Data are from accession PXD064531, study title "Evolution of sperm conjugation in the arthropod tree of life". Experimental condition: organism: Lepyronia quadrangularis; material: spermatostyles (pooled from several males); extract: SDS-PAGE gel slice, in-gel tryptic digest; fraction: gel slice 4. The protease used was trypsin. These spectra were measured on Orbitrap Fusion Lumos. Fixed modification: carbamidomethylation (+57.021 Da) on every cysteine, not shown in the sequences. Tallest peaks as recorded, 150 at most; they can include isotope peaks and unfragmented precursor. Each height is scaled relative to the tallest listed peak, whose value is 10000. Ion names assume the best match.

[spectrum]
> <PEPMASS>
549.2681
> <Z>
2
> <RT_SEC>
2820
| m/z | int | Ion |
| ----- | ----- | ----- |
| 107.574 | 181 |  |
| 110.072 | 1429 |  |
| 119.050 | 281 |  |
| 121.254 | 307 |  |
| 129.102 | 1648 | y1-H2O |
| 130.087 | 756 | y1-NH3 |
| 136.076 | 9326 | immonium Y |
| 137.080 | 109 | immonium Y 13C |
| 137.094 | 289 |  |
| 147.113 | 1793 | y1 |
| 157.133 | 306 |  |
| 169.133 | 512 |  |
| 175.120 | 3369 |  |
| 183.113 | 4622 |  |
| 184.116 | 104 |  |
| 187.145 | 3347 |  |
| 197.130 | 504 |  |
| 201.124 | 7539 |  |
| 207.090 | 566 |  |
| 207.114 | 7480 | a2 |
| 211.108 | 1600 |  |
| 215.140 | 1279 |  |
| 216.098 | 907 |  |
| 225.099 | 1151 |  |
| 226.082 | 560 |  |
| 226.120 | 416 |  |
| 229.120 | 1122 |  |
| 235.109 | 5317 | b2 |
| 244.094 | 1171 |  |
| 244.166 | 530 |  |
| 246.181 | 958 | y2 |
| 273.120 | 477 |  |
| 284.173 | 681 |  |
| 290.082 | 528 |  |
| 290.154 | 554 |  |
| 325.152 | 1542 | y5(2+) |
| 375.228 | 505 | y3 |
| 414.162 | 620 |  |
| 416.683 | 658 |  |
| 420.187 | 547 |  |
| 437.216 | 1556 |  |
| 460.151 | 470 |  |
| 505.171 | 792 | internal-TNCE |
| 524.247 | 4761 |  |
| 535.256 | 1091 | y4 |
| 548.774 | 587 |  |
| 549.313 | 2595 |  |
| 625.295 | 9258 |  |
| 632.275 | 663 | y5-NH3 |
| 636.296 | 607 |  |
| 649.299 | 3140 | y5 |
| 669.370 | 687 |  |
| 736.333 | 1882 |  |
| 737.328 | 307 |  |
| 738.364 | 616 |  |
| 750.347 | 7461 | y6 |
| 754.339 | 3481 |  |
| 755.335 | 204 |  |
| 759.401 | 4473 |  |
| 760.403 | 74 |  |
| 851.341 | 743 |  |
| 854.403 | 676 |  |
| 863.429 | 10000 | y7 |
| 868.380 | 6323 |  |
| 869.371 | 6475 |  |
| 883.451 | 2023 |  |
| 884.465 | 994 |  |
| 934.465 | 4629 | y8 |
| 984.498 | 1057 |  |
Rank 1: YALTNCEVK
Estimated probability: 0.99
Other candidates: none in contention
Mods: only the fixed ones
Theoretical neutral mass: 1096.5223 Da
Intensity explained: 40%
Cleavages seen: 8 of 8
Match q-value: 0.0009
Protein match: Small ribosomal subunit protein eS4 (g.8227, A0A1B6GS17)
Residues: 68-76
Neutral mass: 1096.522 Da